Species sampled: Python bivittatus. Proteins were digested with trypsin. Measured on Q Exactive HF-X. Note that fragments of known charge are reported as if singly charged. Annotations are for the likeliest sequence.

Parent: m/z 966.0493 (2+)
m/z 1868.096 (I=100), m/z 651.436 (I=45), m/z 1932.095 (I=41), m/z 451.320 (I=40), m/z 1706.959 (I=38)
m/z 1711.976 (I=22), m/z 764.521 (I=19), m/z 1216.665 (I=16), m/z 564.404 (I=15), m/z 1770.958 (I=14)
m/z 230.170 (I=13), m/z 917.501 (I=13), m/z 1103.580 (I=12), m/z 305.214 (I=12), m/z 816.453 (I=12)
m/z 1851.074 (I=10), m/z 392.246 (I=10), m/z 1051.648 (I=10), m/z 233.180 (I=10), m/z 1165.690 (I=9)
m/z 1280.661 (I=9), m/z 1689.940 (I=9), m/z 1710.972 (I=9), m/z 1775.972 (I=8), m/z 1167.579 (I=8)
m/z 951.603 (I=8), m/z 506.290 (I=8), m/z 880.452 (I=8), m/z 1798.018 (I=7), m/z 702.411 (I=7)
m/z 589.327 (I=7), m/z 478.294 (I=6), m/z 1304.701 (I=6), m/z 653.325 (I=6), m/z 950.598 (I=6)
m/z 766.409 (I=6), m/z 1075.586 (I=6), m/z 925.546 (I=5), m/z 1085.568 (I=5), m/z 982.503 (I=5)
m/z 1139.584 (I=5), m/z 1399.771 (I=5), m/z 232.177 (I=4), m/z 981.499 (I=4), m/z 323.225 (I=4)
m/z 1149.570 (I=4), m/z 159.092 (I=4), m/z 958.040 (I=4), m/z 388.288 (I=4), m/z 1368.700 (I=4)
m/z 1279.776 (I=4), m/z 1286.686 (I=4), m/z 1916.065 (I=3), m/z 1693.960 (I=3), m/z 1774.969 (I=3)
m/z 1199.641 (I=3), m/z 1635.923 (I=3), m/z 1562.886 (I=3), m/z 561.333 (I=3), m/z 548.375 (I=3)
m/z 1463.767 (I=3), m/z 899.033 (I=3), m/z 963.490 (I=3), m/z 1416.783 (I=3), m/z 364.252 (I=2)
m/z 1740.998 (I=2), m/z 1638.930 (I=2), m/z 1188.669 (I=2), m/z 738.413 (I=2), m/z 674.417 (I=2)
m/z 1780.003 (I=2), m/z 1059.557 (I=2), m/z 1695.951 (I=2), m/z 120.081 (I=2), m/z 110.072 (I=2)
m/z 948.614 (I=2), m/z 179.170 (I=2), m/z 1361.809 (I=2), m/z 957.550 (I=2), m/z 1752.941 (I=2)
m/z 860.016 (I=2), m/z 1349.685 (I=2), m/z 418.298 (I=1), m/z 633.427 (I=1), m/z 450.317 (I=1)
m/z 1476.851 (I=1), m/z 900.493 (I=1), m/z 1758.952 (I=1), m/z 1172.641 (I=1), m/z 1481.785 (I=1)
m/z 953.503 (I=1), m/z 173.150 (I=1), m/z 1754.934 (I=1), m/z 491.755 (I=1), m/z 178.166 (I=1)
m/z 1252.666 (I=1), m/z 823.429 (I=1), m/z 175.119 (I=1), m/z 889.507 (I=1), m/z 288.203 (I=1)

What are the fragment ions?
[(159.092, "imm. W"), (305.214, "cleaved tag"), (364.252, "a1"), (392.246, "b1"), (451.320, "y1"), (478.294, "a2"), (506.290, "b2"), (564.404, "y2"), (589.327, "b3-CH4SO"), (633.427, "y3-H2O"), (651.436, "y3"), (653.325, "b3"), (702.411, "b4-CH4SO"), (738.413, "a4"), (764.521, "y4"), (766.409, "b4"), (816.453, "b5-CH4SO"), (880.452, "b5"), (917.501, "b6-CH4SO"), (950.598, "y5"), (953.503, "a6"), (963.490, "b6-H2O"), (981.499, "b6"), (982.503, "b6 13C"), (1051.648, "y6"), (1103.580, "b7-CH4SO"), (1139.584, "a7"), (1149.570, "b7-H2O"), (1165.690, "y7"), (1167.579, "b7"), (1216.665, "b8-CH4SO"), (1252.666, "a8"), (1280.661, "b8"), (1349.685, "b9-H2O"), (1361.809, "y9-CH4SO"), (1416.783, "b10-CH4SO")]

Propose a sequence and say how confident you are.
#1 [TMTpro]-SNM[Oxidation]LNTWISLK[TMTpro] (prob. 0.99)